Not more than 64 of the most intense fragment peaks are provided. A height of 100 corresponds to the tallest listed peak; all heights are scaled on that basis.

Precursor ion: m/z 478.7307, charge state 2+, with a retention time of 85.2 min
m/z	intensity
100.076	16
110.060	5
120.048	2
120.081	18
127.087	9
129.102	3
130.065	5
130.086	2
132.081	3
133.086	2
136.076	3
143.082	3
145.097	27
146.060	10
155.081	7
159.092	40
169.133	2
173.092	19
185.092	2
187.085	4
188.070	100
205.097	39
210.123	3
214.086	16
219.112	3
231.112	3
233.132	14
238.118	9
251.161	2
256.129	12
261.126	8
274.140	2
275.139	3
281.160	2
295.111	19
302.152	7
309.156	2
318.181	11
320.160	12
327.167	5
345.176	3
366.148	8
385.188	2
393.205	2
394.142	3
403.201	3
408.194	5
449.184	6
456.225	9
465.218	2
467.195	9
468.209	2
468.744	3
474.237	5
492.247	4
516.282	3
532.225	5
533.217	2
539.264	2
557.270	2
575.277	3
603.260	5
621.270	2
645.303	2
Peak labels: 205.097 is y1; 318.181 is y2; 465.218 is y3; 173.092 is b2; 274.140 is b3; 345.176 is b4; 492.247 is b5; 187.085 is y1-H2O; 155.081 is b2-H2O; 256.129 is b3-H2O; 327.167 is b4-H2O; 474.237 is b5-H2O; 621.270 is b6-H2O; 145.097 is a2; 302.152 is internal TAF-H2O; 320.160 is internal TAF; 366.148 is internal AFM(ox); 408.194 is internal FM(ox)L; 467.195 is internal TAFM(ox); 120.081 is imm F; 159.092 is imm W
Match: ATTAFM(ox)LW (99%)
Calculated monoisotopic mass: 955.4473 Da
Precursor error: -0.5 ppm
Intensity explained: 44%
Bond coverage: 6 of 7
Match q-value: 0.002
From protein: FACT complex subunit Ssrp1 (Ssrp, Q05344)
Organism: Drosophila melanogaster
Observed mass: 955.447 Da

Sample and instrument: Sample species: Drosophila melanogaster. Digestion: trypsin. Instrument: Q Exactive (fragmentation by HCD).